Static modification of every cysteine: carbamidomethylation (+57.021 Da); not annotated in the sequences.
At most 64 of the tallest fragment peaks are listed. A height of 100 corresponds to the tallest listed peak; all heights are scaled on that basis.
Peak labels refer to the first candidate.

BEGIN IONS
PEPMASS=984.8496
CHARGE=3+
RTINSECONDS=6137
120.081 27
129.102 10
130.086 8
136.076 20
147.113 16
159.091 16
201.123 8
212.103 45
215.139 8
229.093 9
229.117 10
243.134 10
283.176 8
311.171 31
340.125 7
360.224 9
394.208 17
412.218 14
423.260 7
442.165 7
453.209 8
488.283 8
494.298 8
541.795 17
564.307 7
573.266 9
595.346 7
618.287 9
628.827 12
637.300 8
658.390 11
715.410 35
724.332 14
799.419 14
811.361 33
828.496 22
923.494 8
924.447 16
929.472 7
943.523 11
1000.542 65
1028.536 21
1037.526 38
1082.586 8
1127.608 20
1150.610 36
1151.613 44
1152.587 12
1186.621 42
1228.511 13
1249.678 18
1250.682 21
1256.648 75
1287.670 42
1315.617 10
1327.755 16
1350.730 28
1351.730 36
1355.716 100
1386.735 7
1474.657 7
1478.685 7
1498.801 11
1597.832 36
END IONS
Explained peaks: b13 1355.72, b12 1256.65, y10 1000.54, PN internal 212.10, y11 1186.62, y12 1287.67, y15 1597.83, y7 715.41, VPN internal 311.17, y8 828.50, b10 1028.54, b11 1127.61, immonium W 159.09, y1 147.11, PNVT internal 412.22, y15++ 799.42, b12++ 628.83, y9 943.52, y6 658.39, VE internal 229.12, y1-H2O 129.10, y3 360.22, y4 488.28, TV internal 201.12, y1-NH3 130.09, y13 1386.74, b11++ 564.31, b9 929.47
Putative peptide: SSPSALRETVVEVPNVTWGDIGGLQNVK
P(correct): 99%
Chemical formula: C129H210N36O43
Calculated mass: 2951.5352 Da
Precursor error: -2.8 ppm
Share of listed intensity explained: 56%
Bond coverage: 16 of 27
Taxon: Trichoplusia ni

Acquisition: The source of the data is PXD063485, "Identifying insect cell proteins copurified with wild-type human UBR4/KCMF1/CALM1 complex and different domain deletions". Sample organism: Trichoplusia ni. Experimental condition: strain: High Five cells; material: purified recombinant human UBR4/KCMF1/CALM1 complex with copurified insect proteins; extract: HisTrap affinity and size-exclusion purification. Enzyme used for proteolysis: trypsin. Spectra were acquired by HCD fragmentation; the instrument was Orbitrap Exploris 480.